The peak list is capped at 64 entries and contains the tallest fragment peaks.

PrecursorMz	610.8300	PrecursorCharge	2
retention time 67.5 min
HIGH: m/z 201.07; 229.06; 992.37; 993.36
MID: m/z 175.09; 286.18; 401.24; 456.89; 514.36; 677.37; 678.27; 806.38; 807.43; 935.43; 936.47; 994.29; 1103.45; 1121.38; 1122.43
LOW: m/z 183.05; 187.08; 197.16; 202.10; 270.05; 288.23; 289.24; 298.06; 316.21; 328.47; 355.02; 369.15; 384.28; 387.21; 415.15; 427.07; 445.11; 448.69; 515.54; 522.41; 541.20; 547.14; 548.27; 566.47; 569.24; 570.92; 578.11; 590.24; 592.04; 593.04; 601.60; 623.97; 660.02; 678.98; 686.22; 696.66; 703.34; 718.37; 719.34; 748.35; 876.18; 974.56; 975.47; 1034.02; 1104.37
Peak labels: 175.09: y1; 201.07: a2; 229.06: b2; 286.18: b3; 288.23: y2; 401.24: y3; 415.15: b4; 514.36: y4; 515.54: y4 iso1; 677.37: y5; 678.27: y5 iso1; 806.38: y6; 807.43: y6 iso1; 935.43: y7; 936.47: y7 iso1; 974.56: y8-H2O; 992.37: y8; 993.36: y8 iso1; 1103.45: y9-H2O; 1104.37: y9-H2O iso1; 1121.38: y9; 1122.43: y9 iso1
Top hit: VEGEEYIILR
Match confidence: 99%
PTMs: none | Chemical formula: C55H89N13O18 | Explained intensity: 77% | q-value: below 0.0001 | Order not fixed by the main ion series: none

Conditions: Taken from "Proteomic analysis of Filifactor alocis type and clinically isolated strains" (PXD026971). This one is from Filifactor alocis. Sample details: material: cells; medium: fastidious anaerobe agar; time: 3 days; extract: tryptic digest (PreOmics iST). Protein digestion was performed with trypsin. Instrument = Orbitrap Fusion; fragmentation = HCD. The fragment scans are low resolution (about ±0.5 m/z).